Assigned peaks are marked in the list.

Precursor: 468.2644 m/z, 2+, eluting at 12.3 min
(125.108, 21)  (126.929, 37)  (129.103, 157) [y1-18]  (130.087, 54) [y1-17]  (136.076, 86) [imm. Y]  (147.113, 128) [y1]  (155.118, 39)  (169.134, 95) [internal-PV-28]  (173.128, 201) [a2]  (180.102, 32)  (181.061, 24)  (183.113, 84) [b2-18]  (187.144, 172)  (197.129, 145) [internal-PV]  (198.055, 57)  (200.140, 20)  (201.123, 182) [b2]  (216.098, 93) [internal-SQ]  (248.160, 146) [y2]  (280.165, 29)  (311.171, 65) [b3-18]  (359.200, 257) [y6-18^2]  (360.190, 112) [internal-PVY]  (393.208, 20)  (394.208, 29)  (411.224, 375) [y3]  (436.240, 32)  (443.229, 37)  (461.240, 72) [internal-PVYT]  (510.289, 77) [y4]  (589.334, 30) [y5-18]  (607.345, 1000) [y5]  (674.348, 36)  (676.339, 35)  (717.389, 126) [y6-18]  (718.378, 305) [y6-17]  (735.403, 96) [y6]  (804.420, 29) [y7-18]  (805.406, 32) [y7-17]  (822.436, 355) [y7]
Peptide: LSQPVYTK
Confidence: 99%
Molecular formula: C43H70N10O13
Theoretical neutral mass: 934.5124 Da
Intensity explained: 87%
Backbone bonds with an ion: 7 of 7
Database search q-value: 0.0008
Precursor neutral mass: 934.514 Da

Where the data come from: Digestion: trypsin. Ion dissociation was performed by HCD.